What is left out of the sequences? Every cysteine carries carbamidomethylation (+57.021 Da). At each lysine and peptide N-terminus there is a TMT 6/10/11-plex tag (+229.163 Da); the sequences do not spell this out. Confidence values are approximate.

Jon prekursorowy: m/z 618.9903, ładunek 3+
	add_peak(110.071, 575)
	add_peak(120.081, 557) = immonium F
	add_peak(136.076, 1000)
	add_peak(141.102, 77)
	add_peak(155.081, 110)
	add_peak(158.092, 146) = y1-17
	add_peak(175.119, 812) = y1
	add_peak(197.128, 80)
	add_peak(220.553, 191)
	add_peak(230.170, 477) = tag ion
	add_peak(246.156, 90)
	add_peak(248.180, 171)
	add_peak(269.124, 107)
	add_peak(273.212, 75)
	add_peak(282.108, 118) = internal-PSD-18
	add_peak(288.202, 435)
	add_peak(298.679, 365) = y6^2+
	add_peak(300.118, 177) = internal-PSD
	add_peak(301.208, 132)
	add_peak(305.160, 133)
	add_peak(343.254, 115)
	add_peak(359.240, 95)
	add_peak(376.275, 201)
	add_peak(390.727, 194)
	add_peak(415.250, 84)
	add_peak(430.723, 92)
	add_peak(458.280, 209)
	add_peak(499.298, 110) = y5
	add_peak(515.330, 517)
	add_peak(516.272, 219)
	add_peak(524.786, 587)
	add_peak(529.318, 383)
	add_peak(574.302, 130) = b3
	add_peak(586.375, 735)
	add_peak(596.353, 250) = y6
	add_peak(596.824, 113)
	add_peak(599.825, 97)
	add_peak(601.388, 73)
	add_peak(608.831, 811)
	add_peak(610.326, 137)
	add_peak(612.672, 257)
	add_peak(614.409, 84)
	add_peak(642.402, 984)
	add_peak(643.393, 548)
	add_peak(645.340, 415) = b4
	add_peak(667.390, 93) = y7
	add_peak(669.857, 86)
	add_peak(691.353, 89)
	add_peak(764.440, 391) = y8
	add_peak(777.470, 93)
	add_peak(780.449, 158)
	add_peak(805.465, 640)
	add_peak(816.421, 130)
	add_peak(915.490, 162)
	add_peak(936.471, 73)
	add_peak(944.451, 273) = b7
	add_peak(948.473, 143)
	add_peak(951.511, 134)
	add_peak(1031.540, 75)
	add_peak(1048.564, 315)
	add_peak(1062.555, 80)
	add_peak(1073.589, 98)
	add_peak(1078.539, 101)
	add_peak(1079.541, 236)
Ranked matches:
1) SEQAPSDFPAPPGLGR 99%
Molecular formula: C79[13C]4H128N21[15N]O26
Calculated mass: 1853.9475 Da
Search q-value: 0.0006
Residues the ladder does not order: S1-Q3, P5-D7, P12-G15
Likely interfering peptide: LDALYPGNHQGVIAR (3+), giving y2 246.156, y3 359.240, b2 458.280, y5 515.330, b3 529.318, b4 642.402, y6 643.393, y7 780.449, b5 805.465, y9 951.511, y10 1048.564, b8 1073.589

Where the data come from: Sample source (organism): Oceanidesulfovibrio marinus. The sample: run type: fraction series; strain: CS1; material: cells. Protease: trypsin. The fragmentation method was HCD, and the measurements were made on Q Exactive Plus.